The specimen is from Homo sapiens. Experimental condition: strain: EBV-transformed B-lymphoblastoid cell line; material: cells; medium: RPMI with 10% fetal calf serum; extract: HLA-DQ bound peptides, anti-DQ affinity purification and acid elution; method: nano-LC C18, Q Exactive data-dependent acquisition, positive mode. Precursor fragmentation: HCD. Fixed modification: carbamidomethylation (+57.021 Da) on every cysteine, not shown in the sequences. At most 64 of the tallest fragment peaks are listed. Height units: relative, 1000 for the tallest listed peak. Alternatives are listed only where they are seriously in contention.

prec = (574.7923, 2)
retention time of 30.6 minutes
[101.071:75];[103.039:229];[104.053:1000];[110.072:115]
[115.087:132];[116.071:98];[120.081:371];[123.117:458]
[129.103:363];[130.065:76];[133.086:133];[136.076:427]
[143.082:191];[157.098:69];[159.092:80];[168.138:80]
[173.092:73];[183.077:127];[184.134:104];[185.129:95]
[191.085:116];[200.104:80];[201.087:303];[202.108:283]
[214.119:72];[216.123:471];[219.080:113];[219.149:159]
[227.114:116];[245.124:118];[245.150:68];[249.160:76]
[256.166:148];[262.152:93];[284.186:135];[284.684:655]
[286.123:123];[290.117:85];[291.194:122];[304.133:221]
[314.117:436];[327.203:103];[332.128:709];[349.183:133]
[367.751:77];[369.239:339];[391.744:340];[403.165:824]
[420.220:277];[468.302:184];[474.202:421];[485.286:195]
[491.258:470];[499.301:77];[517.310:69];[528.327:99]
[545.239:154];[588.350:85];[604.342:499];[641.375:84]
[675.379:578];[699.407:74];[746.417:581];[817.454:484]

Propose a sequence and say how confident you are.
(+42.01)-ASMAAAIAASRS
Assignment confidence: confident, 99%

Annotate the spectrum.
y2 262.152 | y3 349.183 | y4 420.220 | y5 491.258 | y6 604.342 | y7 675.379 | y8 746.417 | y9 817.454 | b2 201.087 | b3 332.128 | b4 403.165 | b5 474.202 | b6 545.239 | y2-NH3 245.124 | b2-H2O 183.077 | b3-H2O 314.117 | a2 173.092 | a3 304.133 | int. AA-CO 115.087 | int. AA 143.082 | int. AI 185.129 | int. SM-CO 191.085 | int. AAA 214.119 | int. SM 219.080 | int. AAI 256.166 | int. SMA 290.117 | int. AAAI 327.203 | Imm-M 104.053